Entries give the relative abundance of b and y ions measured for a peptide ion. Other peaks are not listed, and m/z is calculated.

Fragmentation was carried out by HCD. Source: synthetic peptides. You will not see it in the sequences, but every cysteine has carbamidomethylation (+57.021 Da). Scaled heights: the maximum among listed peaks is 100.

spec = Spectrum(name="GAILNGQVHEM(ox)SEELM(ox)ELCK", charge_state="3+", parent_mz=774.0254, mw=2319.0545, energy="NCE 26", m_z=[129.0659,147.1128,242.1499,307.1435,355.2340,420.2275,469.2769,526.2984,549.2701,696.3055,756.3434,784.3255,809.3896,833.8597,897.8890,926.3997,938.4322,983.4212,1039.9633,1096.5052,1154.5068,1430.5848,1567.6437], h=[4.0,2.0,58.0,11.0,8.0,4.0,1.0,1.0,4.0,5.0,2.0,14.0,6.0,8.0,2.0,44.0,4.0,100.0,68.0,9.0,2.0,4.0,5.0], assignment=["b2+","y1+","b3+","y2+","b4+","y3+","b5+","b6+","y4+","y5+","b14++","y12++","y6+","y13++","y14++","y15++","y7+","y16++","y17++","y18++","y9+","y11+","y12+"])

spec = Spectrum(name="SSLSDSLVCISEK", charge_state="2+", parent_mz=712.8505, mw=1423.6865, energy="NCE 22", m_z=[147.1128,175.0713,276.1554,288.1554,363.1874,375.1874,476.2715,490.2144,577.2464,625.8185,636.3021,690.3304,735.3705,789.3989,848.4546,935.4866,1050.5135,1062.5135,1137.5457,1250.6296], h=[7.1,14.3,7.1,14.3,57.1,21.4,14.3,14.3,7.1,42.8,78.6,21.4,71.4,14.3,28.6,42.8,57.1,7.1,100.0,7.1], assignment=["y1+","b2+","y2+","b3+","y3+","b4+","y4+","b5+","b6+","y11++","y5+","b7+","y6+","b8+","y7+","y8+","y9+","b10+","y10+","y11+"])

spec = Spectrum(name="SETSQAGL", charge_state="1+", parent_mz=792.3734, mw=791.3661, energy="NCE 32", m_z=[189.1234,217.0819,260.1605,318.1296,405.1616,475.2511,533.2202,604.2573,661.2787], h=[25.0,100.0,8.0,77.0,24.0,9.0,33.0,48.0,10.0], assignment=["y2+","b2+","y3+","b3+","b4+","y5+","b5+","b6+","b7+"])

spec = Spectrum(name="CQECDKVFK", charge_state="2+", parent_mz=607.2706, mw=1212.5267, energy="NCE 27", m_z=[147.1128,289.0965,294.1812,393.2496,411.1495,418.1391,460.6837,521.3446,527.2553,534.2179,578.1697,636.3715,693.1967,796.4022,821.2916,920.3600,925.4448,1053.5034,1067.4285], h=[47.0,61.0,71.0,16.0,4.0,26.0,5.0,34.0,13.0,7.0,5.0,10.0,21.0,38.0,13.0,45.0,100.0,7.0,34.0], assignment=["y1+","b2+","y2+","y3+","b6++","b3+","b7++","y4+","y8++","b8++","b4+","y5+","b5+","y6+","b6+","b7+","y7+","y8+","b8+"])

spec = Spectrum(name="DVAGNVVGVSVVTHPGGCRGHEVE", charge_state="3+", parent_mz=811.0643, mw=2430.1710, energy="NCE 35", m_z=[148.0604,215.1026,286.1397,343.1612,457.2041,549.2433,556.2725,617.7727,668.2966,717.8307,767.3650,810.8810,860.4152,888.9260,938.4601,987.9943,1000.4265,1045.0159,1073.5265,1097.4792,1109.0450,1234.5382,1335.5858,1434.6543], h=[11.1,58.0,17.3,6.2,13.6,11.1,21.0,12.3,8.6,7.4,6.2,42.0,7.4,45.7,39.5,4.9,8.6,3.7,7.4,100.0,7.4,17.3,18.5,6.2], assignment=["y1+","b2+","b3+","b4+","b5+","y10++","b6+","y11++","y12++","y13++","y14++","y15++","y16++","y17++","y18++","y19++","y9+","y20++","y21++","y10+","y22++","y11+","y12+","y13+"])